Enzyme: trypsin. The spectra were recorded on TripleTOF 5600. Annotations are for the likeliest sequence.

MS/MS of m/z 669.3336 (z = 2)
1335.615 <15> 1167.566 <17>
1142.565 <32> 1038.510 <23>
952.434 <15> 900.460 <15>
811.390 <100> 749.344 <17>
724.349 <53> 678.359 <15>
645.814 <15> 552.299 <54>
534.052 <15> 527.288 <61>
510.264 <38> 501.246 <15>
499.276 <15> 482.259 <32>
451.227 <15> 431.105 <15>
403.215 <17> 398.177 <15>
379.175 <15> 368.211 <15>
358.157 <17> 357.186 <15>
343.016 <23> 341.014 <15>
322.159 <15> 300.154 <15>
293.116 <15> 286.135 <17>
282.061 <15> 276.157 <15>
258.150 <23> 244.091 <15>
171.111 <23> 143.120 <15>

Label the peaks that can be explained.
276.157 [y2 +EK]; 552.299 [y4 +LY]; 724.349 [y6 +GD]; 811.390 [y7 +S]; 1038.510 [y9 +NL]; 1167.566 [y10 +E]; 171.111 [b2 +GL]; 300.154 [b3 +E]; 527.288 [b5 +NL]; 258.150 [y2-H2O]; 510.264 [b5-NH3]; 143.120 [a2]; 244.091 [EN internal]

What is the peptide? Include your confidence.
GLENLSGDLYEK
Confidence in the match: 0.99
Runners-up: none found

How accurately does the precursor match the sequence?
Using the theoretical m/z of 669.3328, one obtains an error of +1.2 ppm.

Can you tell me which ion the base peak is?
Assignment for m/z 811.390: y7, i.e. the last 7 residues (SGDLYEK), charge 1+.